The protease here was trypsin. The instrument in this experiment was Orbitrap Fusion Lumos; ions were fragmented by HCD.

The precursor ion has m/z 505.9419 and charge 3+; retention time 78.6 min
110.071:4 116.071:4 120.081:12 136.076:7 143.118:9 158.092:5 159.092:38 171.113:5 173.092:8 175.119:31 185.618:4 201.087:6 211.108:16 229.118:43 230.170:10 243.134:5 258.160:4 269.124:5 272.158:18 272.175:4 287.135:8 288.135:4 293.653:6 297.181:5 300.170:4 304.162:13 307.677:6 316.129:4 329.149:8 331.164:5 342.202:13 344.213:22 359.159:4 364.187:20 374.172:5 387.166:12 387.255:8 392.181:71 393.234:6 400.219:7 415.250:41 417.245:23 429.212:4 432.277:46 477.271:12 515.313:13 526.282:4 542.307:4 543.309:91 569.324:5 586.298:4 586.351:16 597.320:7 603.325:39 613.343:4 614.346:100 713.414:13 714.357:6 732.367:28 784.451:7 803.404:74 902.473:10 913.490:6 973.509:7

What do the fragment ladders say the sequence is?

A neutral mass of 1514.804 Da follows from the precursor at m/z 505.9419 with charge 3+.

y ladder, starting at 19.018 for water plus a proton, read from the C-terminus:
y1 175.119: +156.101 = R
y2 304.162: +129.043 = E
y3 417.245: +113.083 = L/I
y4 603.325: +186.080 = W
y5 732.367: +129.042 = E
y6 803.404: +71.037 = A
y7 902.473: +99.069 = V
y8 973.509: +71.036 = A
Whole peptide (MH+) minus the last y ion: 542.30 = a gap, left open

b ions: N-terminus first, starting mass one proton (1.007):
b1 344.213: +343.206 = N with the terminal +229.16
b2 415.250: +71.037 = A
b3 543.309: +128.059 = Q
b4 614.346: +71.037 = A
b5 713.414: +99.068 = V
b6 784.451: +71.037 = A
b7 913.490: +129.039 = E

The peptide in the match is [+229.1629]-NAQAVAEWLER, at 1514.804 Da by calculation. Note that the steps do not separate L from I.

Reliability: 0.99
Ions assigned: internal AV-CO = 143.12, y_1-NH3 = 158.09, immonium W = 159.09, internal AV = 171.11, internal AE-CO = 173.09, y_1 = 175.12, internal AE = 201.09, whole tag = 230.17, internal LE = 243.13, internal WL-CO = 272.18, y_2-NH3 = 287.14, internal EW-CO = 288.14, y_4-NH3++ = 293.65, internal WL = 300.17, y_2 = 304.16, internal EW = 316.13, b_1 = 344.21, internal AEW = 387.17, a_2 = 387.26, y_3-NH3 = 400.22, b_2 = 415.25, y_3 = 417.25, internal EWL = 429.21, a_3 = 515.31, b_3-NH3 = 526.28, b_3 = 543.31, y_4-NH3 = 586.30, a_4 = 586.35, b_4-NH3 = 597.32, y_4 = 603.33, b_4 = 614.35, b_5 = 713.41, y_5-H2O = 714.36, y_5 = 732.37, b_6 = 784.45, y_6 = 803.40, y_7 = 902.47, b_7 = 913.49, y_8 = 973.51